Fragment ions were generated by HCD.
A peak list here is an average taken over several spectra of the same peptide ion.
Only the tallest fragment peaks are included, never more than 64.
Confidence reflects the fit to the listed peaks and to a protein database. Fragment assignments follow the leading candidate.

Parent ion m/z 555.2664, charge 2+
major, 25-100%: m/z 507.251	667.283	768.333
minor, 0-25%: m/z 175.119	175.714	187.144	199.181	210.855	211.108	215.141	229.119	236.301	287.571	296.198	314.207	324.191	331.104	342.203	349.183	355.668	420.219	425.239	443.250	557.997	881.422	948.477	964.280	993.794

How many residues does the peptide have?
It has 10 residues.

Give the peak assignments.
| m/z | ion |
|---|---|
| 175.119 | y1 |
| 187.144 | internal-TI-CO |
| 211.108 | b2-H2O |
| 215.141 | internal-TI |
| 229.119 | b2 |
| 314.207 | a3 |
| 324.191 | b3-H2O |
| 342.203 | b3 |
| 349.183 | y3 |
| 420.219 | y4 |
| 425.239 | b4-H2O |
| 443.250 | b4 |
| 507.251 | y5 |
| 667.283 | y6 |
| 768.333 | y7 |
| 881.422 | y8 |

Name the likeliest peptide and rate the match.
V(+27.99)TITC(+57.02)SASSR (prob. 0.99)

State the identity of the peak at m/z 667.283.
m/z 667.283 is assigned as y6, that is, the last 6 residues (CSASSR), charge 1+.

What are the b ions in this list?
b2, b3 and b4.